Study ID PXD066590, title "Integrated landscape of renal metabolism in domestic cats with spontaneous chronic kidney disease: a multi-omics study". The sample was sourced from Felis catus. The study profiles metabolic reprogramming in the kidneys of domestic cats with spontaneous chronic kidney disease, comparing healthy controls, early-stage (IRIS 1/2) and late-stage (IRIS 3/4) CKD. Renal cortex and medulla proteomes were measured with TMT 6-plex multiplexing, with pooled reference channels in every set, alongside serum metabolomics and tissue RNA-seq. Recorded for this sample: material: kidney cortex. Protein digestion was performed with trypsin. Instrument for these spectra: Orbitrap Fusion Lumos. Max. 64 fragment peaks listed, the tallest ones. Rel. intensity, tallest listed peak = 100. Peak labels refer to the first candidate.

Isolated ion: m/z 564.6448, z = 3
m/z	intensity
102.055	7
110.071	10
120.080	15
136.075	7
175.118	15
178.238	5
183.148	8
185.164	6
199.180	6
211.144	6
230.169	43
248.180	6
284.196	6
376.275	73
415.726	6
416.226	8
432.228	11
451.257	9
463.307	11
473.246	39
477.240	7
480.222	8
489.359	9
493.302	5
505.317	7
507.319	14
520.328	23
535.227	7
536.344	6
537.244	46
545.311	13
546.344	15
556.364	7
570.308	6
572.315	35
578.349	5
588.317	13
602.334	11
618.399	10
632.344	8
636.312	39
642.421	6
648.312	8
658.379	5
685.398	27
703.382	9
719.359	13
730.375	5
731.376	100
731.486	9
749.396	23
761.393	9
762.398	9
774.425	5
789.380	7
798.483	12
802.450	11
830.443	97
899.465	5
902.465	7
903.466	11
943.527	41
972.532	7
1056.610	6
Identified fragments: 102.055 Imm-E, 175.118 y1, 230.169 intact tag, 416.226 y4-CH4SO, 432.228 b2, 473.246 y5-CH4SO, 480.222 y4, 537.244 y5, 545.311 b3, 572.315 y6-CH4SO, 602.334 b4, 636.312 y6, 685.398 y7-CH4SO, 703.382 a5, 731.376 b5, 749.396 y7, 798.483 y8-CH4SO, 802.450 a6, 830.443 b6, 943.527 b7, 1056.610 b8
Best candidate: (tmt)-SDIGEVILVGGM(ox)TR
Estimated probability: 99%
Other contenders: none
Molecular formula: C69[13C]4H127N18[15N]O24S | Monoisotopic mass: 1690.9127 Da | Precursor error: -0.1 ppm | Intensity explained: 59% | Bonds covered: 10 of 13 | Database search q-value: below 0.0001 | Precursor neutral mass: 1690.913 Da